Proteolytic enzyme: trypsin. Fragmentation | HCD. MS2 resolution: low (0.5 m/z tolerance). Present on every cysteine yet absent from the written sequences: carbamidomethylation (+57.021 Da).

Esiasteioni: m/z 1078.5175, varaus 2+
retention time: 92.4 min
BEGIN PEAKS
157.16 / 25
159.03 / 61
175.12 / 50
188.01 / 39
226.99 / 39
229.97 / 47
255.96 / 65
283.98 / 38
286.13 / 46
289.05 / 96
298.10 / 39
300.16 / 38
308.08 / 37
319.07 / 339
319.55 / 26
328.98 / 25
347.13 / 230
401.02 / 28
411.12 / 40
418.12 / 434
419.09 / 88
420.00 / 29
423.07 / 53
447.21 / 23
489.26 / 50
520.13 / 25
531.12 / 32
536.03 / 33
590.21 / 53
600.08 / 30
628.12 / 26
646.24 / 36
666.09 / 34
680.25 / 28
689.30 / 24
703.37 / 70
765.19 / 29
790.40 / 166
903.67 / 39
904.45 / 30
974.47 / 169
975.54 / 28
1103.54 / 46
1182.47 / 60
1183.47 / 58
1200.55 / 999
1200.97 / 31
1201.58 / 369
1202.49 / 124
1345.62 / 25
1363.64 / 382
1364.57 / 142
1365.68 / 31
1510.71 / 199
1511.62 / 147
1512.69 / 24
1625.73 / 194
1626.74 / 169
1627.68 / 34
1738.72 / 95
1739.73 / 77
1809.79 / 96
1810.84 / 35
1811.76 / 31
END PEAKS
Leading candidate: CWALDFYPEAISLTWQR
Posterior probability: 99%
Alternative assignments: -
Mods: only the fixed ones
Theoretical neutral mass: 2155.0197 Da
Error: +0.3 ppm
Bond coverage: 13 of 16
Neutral mass: 2155.020 Da
Stretches of unproven order: C1-W2, A10-I11, W15-Q16
Peak identities: y1-H2O 157.16, imm(W) 159.03, y1 175.12, y2-NH3 286.13, a2 319.07, b2-H2O 328.98, b2 347.13, b3 418.12, b3 13C 419.09, y3 489.26, b4 531.12, y4 590.21, b5-H2O 628.12, b5 646.24, y5 703.37, a6 765.19, y6 790.40, y8 974.47, y8 13C 975.54, y9 1103.54, b9 1182.47, y10 1200.55, y11-H2O 1345.62, y11 1363.64, y11 13C 1364.57, y12 1510.71, y12 13C 1511.62, y13 1625.73, y13 13C 1626.74, y14 1738.72, y14 13C 1739.73, y15 1809.79, y15 13C 1810.84